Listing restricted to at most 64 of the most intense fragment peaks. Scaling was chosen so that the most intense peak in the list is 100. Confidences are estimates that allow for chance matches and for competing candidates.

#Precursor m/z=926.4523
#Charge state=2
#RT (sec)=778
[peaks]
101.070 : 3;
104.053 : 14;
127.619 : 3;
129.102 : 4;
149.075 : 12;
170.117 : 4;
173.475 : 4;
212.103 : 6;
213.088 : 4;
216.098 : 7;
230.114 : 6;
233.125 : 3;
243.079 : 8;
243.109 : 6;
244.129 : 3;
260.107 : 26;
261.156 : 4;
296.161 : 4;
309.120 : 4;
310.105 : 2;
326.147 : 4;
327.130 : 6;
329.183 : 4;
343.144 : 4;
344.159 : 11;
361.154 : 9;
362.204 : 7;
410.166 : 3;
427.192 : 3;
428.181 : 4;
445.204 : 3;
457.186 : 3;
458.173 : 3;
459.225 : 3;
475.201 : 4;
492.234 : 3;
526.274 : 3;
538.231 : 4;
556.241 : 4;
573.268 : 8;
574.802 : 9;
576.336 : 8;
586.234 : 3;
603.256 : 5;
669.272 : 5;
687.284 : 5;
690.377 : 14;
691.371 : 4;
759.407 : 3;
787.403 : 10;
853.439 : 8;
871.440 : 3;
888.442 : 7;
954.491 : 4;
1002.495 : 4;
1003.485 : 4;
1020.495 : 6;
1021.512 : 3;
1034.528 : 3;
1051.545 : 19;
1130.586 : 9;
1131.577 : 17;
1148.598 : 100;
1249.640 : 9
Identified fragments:
- y2, 261.16
- y3, 362.20
- y4, 576.34
- y5, 690.38
- y6, 853.44
- y7, 954.49
- y8, 1051.55
- y8 2+, 526.27
- y9, 1148.60
- y9 2+, 574.80
- y10, 1249.64
- b2, 260.11
- b3, 361.15
- b4, 475.20
- b5, 603.26
- y1-H2O, 129.10
- y2-NH3, 244.13
- y9-H2O, 1130.59
- y9-NH3, 1131.58
- b2-NH3, 243.08
- b3-H2O, 343.14
- b4-H2O, 457.19
- b4-NH3, 458.17
- b5-NH3, 586.23
- b6-NH3, 687.28
- internal-QT-H2O, 212.10
- internal-TN, 216.10
- internal-QT, 230.11
- internal-NQ, 243.11
- internal-TPP, 296.16
- internal-QTN-H2O, 326.15
- internal-NK(+86.04), 329.18
- internal-QTN, 344.16
- internal-TNQT, 445.20
- internal-PPTY, 459.23
- internal-PPTYN, 573.27
- internal-PPTYNK(+86.04), 787.40
- Q immonium, 101.07
- M immonium, 104.05
Call: MQTNQTPPTYNK(+86.04)TNK
Assignment confidence: 90%
PTMs: hydroxyisobutyrylation on K12
Molecular formula: C78H126N22O28S
Calculated monoisotopic mass: 1850.8833 Da
Bonds covered: 12 of 14
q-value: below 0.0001
Residues whose order the peaks leave open: M1-Q2, N14-K15

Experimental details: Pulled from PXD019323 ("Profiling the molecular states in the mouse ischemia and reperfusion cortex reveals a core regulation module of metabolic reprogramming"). Organism: Mus musculus. The study examines how lactate accumulating during the ischemia stage of ischemic stroke affects brain injury through protein lysine lactylation. Label-free proteome and lactylproteome profiling compared mouse ischemic cortex from sham mice, mice after 6 h ischemia, and mice after 1.5 h ischemia plus 24 h reperfusion, with three replicates per group. Digestion: trypsin. For these measurements the instrument was Q Exactive Plus and fragmentation was done by HCD.